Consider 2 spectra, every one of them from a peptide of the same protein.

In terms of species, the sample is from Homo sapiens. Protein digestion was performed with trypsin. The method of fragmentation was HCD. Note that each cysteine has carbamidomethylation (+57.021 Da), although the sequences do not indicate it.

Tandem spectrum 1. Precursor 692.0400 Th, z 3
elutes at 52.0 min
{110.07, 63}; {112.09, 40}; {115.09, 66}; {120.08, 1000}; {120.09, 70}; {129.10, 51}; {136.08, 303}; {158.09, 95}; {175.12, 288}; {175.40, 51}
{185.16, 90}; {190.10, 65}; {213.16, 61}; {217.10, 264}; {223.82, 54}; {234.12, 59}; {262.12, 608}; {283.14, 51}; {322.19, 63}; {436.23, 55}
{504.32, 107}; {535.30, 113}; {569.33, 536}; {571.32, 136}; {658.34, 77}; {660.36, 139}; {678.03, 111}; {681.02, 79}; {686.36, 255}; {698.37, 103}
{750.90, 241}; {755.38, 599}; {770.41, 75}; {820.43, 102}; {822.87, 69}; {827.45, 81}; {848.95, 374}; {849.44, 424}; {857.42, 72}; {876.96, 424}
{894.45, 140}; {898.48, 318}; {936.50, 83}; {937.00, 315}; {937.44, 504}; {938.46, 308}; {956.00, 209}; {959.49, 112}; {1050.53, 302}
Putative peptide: FNVGRAYELLRGYVNFR
ID confidence: 90%
Peak identities: 112.09 (imm. R-NH3); 120.08 (imm. F); 136.08 (imm. Y); 158.09 (y1-NH3); 175.12 (y1); 234.12 (a2); 262.12 (b2); 322.19 (y2); 436.23 (y3); 535.30 (y4); 569.33 (y9²⁺); 660.36 (b11²⁺); 686.36 (p-NH3³⁺); 750.90 (y12²⁺); 755.38 (y6); 770.41 (b13²⁺); 820.43 (y13-NH3²⁺); 848.95 (y14-NH3²⁺); 876.96 (b15²⁺); 894.45 (y7-NH3); 898.48 (y15-NH3²⁺); 1050.53 (b9)

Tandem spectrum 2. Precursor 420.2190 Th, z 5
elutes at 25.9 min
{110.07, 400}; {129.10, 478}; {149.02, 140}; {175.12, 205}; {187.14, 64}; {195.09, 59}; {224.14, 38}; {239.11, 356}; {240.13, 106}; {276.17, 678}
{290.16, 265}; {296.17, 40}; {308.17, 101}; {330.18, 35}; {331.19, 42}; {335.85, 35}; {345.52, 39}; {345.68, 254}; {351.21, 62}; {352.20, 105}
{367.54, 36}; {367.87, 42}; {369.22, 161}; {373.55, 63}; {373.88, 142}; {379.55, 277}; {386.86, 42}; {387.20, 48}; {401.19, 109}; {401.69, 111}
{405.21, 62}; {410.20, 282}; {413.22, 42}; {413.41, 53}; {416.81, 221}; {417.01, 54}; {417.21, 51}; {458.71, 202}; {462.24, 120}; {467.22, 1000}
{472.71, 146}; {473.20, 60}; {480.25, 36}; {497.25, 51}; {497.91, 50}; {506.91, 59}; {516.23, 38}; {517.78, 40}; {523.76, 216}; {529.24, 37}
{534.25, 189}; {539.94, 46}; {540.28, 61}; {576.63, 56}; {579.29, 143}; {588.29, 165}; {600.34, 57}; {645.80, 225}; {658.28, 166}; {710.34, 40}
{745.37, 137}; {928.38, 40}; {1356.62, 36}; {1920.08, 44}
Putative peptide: HTLQKAKDELNEREETR
ID confidence: 99%
Peak identities: 110.07 (imm. H); 175.12 (y1); 239.11 (b2); 276.17 (y2); 296.17 (b5-NH3²⁺); 308.17 (b8³⁺); 331.19 (b6-H2O²⁺); 345.68 (y5²⁺); 352.20 (b3); 387.20 (y3-H2O); 401.19 (y6-H2O²⁺); 401.69 (y6-NH3²⁺); 405.21 (y3); 410.20 (y6²⁺); 416.81 (p-NH3⁵⁺); 417.01 (p-NH3⁵⁺ M+1); 417.21 (p-NH3⁵⁺ M+2); 458.71 (y7-NH3²⁺); 462.24 (b4-H2O); 467.22 (y7²⁺); 480.25 (b4); 497.25 (y12³⁺); 516.23 (y4-H2O); 523.76 (y8²⁺); 529.24 (internal-NERE); 534.25 (y4); 539.94 (y13³⁺); 540.28 (y13³⁺ M+1); 579.29 (y9-H2O²⁺); 588.29 (y9²⁺); 645.80 (y10²⁺); 745.37 (y12²⁺)

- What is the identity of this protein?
  Retinaldehyde-binding protein 1 (RLBP1, P12271).

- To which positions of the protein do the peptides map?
  HTLQKAKDELNEREETR (43-59), FNVGRAYELLRGYVNFR (105-121).

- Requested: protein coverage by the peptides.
  They cover 34 of 317 residues (11%).